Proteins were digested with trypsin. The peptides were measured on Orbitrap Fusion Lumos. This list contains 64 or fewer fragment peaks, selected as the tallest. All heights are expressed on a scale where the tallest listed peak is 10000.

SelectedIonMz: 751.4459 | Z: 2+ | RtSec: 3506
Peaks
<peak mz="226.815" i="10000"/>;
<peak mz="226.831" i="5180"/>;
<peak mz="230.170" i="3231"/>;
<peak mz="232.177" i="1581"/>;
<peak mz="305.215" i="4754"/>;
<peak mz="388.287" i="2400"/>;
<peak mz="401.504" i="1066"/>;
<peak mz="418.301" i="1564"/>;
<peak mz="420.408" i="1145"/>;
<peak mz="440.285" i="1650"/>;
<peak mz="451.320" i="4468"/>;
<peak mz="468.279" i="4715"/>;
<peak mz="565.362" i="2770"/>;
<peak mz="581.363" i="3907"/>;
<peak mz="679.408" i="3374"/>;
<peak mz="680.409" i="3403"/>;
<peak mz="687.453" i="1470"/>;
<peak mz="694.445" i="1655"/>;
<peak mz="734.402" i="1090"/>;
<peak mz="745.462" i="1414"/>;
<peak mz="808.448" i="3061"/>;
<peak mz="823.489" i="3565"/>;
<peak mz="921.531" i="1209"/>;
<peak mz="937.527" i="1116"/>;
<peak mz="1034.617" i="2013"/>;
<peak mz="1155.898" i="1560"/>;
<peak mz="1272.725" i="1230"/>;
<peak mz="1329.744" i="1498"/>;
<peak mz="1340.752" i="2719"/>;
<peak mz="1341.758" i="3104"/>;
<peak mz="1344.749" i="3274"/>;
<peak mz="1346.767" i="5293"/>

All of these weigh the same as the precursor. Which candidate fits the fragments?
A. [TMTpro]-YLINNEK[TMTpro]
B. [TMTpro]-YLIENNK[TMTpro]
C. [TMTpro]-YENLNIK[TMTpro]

The answer is B, [TMTpro]-YLIENNK[TMTpro]. Matched b and y ions: 7 for A, 11 for B and 3 for C.

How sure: 0.99
Matched peaks:
305.215: whole tag
440.285: a_1
451.320: y_1
468.279: b_1
565.362: y_2
581.363: b_2
679.408: y_3
694.445: b_3
808.448: y_4
823.489: b_4
921.531: y_5
937.527: b_5
1034.617: y_6